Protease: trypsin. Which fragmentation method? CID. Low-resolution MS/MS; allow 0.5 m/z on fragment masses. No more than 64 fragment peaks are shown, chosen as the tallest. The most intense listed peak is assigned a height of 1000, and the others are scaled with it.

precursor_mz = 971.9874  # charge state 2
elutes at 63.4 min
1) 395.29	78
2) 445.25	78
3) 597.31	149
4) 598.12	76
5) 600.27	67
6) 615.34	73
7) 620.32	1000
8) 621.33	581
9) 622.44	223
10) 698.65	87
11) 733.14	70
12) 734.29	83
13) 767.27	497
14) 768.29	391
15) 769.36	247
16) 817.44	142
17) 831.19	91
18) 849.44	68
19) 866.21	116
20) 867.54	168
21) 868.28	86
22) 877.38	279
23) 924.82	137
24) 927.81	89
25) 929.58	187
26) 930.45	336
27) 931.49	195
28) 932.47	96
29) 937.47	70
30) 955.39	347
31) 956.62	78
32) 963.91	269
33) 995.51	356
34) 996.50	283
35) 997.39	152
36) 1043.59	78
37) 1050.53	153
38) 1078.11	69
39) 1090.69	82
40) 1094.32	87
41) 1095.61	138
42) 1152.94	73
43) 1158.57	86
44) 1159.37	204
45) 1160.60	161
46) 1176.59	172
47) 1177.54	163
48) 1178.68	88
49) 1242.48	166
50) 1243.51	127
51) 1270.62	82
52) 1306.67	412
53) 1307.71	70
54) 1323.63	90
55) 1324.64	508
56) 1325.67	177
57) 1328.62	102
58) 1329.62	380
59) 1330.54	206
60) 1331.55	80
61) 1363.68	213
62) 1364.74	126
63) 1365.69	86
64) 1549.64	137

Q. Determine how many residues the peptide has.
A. Residues: 16.

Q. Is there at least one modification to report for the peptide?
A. Yes, the peptide carries oxidation on M11 and a heavy SILAC label on K16.

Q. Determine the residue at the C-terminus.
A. K (lysine).

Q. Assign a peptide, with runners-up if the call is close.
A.
1. TIDWVSFVEVM[Oxidation]PQNQK[Label:13C(6)] (99%)

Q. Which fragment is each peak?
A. 620.32 y5, 767.27 y6, 995.51 y8, 930.45 b8-H2O, 996.50 y8 iso1, 931.49 b8-H2O iso1, 1176.59 b10, 597.31 b5-H2O, 866.21 y7, 1328.62 y11, 1323.63 b11, 1094.32 y9, 1158.57 b10-H2O, 395.29 y3, 598.12 b5-H2O iso1, 615.34 b5

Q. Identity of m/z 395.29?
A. What appears at m/z 395.29 is y3, namely the last 3 residues (NQK), charge 1+.

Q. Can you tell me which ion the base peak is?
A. At m/z 620.32 the ion is y5, which denotes the last 5 residues (PQNQK), charge 1+.